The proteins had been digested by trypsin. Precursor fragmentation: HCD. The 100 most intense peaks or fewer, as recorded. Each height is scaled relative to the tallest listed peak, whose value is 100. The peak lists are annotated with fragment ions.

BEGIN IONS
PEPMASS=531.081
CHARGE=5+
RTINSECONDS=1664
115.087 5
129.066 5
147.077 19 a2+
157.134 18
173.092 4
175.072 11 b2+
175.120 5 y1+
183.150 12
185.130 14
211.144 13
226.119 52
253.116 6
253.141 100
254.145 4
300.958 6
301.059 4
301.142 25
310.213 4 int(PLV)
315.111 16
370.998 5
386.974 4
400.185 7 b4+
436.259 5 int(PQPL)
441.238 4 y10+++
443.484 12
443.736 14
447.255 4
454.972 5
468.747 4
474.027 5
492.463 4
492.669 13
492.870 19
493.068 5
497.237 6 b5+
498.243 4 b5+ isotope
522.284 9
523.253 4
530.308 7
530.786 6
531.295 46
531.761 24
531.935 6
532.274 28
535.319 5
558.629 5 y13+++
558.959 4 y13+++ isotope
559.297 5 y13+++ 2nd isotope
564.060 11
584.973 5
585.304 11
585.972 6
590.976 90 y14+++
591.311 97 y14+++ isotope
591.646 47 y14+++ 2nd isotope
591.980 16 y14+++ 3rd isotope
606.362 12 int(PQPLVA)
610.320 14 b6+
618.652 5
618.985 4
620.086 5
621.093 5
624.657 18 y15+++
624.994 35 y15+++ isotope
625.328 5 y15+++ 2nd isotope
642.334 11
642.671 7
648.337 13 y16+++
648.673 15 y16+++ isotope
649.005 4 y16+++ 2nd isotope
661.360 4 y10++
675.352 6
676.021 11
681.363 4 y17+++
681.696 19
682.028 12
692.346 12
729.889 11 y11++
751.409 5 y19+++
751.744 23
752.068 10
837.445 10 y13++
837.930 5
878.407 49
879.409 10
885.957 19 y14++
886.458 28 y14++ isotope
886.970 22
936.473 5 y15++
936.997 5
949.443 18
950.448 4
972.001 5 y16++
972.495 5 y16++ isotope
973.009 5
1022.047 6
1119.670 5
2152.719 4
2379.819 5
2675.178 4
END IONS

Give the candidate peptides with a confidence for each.
1) SSPQPLVATPSQHHQQQQQQIKR [confident]

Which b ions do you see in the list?
b2, b4, b5 and b6.

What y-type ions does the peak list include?
y1, y10, y11, y13, y14, y15, y16, y17 and y19.

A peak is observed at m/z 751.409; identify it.
You are looking at y19+++ at m/z 751.409, which corresponds to the last 19 residues (PLVATPSQHHQQQQQQIKR), charge 3+.